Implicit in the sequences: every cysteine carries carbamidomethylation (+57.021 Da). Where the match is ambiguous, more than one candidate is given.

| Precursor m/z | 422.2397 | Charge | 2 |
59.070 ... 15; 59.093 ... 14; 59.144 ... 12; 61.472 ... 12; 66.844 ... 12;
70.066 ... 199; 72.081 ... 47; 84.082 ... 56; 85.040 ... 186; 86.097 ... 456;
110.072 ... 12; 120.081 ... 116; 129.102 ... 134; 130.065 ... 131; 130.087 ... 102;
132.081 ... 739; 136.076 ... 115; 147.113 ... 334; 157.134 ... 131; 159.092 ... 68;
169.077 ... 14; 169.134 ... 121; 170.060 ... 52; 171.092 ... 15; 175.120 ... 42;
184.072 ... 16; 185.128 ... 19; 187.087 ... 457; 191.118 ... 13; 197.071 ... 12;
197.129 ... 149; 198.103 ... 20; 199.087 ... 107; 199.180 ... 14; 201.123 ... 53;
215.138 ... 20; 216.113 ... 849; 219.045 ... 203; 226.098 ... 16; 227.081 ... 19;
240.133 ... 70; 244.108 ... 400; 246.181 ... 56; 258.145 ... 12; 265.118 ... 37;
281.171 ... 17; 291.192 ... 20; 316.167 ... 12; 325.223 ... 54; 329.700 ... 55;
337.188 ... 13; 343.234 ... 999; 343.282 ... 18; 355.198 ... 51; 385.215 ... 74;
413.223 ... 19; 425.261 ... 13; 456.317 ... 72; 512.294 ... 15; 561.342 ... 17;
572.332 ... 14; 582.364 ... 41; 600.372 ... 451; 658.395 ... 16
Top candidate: GWGSIPVK
Confidence: high
Molecular formula: C40H62N10O10
Monoisotopic mass: 842.4650 Da
Explained intensity: 64%
Neutral mass: 842.465 Da
Annotated peaks:
P immonium 70.07
V immonium 72.08
K-NH3 immonium 84.08
L/I immonium 86.10
y1-H2O 129.10
y1-NH3 130.09
y1 147.11
W immonium 159.09
internal PV-CO 169.13
internal PV 197.13
internal SI 201.12
a2 216.11
b2-H2O 226.10
internal GSI-H2O 240.13
b2 244.11
y2 246.18
internal GSI 258.15
y3-H2O 325.22
y3 343.23
internal GSIP 355.20
y7-NH3²⁺ 385.22
y4 456.32
y6-H2O 582.36
y6 600.37

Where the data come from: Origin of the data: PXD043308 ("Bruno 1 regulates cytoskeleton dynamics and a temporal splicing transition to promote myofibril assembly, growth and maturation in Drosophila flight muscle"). The sample was prepared from Drosophila melanogaster. Sample details: material: flight muscle. The proteins were cleaved with trypsin. Run on Q Exactive HF, fragmented with HCD.